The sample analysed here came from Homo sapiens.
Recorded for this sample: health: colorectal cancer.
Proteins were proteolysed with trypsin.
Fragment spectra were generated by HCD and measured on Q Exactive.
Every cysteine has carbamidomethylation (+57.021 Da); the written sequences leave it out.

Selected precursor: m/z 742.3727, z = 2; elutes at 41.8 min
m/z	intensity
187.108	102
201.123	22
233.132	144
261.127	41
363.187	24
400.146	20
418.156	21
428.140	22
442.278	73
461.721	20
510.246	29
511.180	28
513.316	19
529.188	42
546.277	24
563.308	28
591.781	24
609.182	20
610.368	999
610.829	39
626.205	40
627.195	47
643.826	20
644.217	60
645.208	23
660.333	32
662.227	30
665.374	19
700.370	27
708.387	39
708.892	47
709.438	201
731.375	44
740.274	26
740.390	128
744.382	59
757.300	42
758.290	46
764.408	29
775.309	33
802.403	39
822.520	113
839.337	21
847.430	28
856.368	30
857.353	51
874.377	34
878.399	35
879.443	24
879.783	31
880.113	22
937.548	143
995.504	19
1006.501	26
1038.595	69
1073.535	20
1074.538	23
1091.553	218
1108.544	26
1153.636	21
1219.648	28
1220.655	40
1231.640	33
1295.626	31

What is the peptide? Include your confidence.
1. EDSNTDLVPAPAVR (confidence 99%)

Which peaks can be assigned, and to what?
442.278,y4
513.316,y5
610.368,y6
709.438,y7
822.520,y8
937.548,y9
1038.595,y10
662.227,b6
775.309,b7
874.377,b8
428.140,b4-H2O
529.188,b5-H2O
644.217,b6-H2O
757.300,b7-H2O
758.290,b7-NH3
856.368,b8-H2O
857.353,b8-NH3
418.156,DSNT internal